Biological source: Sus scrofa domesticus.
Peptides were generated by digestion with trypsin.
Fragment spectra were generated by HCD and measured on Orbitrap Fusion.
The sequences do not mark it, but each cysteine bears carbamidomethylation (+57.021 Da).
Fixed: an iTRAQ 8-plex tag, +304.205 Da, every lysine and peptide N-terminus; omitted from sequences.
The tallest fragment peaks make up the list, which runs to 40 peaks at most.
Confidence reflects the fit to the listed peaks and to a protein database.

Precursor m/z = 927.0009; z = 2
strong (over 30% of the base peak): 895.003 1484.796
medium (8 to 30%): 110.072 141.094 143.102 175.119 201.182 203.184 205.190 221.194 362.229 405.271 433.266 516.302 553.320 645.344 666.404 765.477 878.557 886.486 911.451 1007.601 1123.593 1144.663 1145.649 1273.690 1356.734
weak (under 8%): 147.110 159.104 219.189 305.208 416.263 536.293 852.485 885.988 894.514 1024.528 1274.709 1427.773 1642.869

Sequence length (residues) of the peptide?
The peptide is 13 residues long.

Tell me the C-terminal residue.
Arginine, i.e. R.

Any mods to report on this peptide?
Yes. Modification entry: oxidation on M3.

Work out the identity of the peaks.
imm. H 110.072, y1 175.119, b1 362.229, a2 405.271, y3 416.263, b2 433.266, y4-NH3 536.293, y4 553.320, y5 666.404, y6 765.477, y7 878.557, parent-CH4SO^2+ 895.003, b6-CH4SO 911.451, y8 1007.601, y9 1144.663, y10 1273.690, y11-CH4SO 1356.734, y12-CH4SO 1427.773

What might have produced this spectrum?
GAM(+15.99)EHELVLHQLR - 99%

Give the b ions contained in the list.
b1 and b2.

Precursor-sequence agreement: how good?
That is an error of -3.2 ppm, since the calculated m/z is 927.0039.

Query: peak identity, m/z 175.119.
The signal at m/z 175.119 is annotated y1: the last residue (R), charge 1+.